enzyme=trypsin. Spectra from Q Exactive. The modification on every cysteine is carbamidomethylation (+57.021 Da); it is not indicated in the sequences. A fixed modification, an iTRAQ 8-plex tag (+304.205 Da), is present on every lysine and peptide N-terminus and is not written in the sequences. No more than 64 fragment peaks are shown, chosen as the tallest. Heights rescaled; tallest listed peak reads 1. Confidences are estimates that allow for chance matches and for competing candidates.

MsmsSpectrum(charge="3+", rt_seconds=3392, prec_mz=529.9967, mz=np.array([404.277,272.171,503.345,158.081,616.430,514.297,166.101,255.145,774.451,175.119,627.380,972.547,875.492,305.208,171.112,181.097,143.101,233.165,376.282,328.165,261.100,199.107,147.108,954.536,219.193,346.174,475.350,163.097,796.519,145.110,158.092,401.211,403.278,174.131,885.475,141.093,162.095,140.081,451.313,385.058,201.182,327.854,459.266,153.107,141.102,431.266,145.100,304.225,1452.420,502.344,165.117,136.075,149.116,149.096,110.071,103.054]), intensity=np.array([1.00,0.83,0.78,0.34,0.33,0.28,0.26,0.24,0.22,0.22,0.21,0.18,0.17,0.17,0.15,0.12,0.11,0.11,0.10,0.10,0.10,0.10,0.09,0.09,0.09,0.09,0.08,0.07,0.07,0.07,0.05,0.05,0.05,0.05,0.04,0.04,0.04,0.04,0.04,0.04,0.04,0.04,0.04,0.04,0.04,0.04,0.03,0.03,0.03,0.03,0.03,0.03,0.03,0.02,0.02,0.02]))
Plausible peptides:
1. VVLPTFILEPR (confidence 99%)
Elemental formula: C69[13C]7H126N17[15N]O18 | Monoisotopic mass: 1586.9703 Da | Precursor error: -1.3 ppm | Intensity explained: 71% | Cleavages seen: 10 of 10 | Order not fixed by the main ion series: none
Peaks accounted for: [(158.092, "y1-NH3"), (171.112, "int PT-CO"), (175.119, "y1"), (181.097, "int PT-H2O"), (199.107, "int PT"), (255.145, "y2-NH3"), (272.171, "y2"), (328.165, "int PTF-H2O"), (346.174, "int PTF"), (376.282, "a1"), (401.211, "y3"), (404.277, "b1"), (475.350, "a2"), (503.345, "b2"), (514.297, "y4"), (616.430, "b3"), (627.380, "y5"), (774.451, "y6"), (796.519, "b5-H2O"), (875.492, "y7"), (954.536, "y8-H2O"), (972.547, "y8")]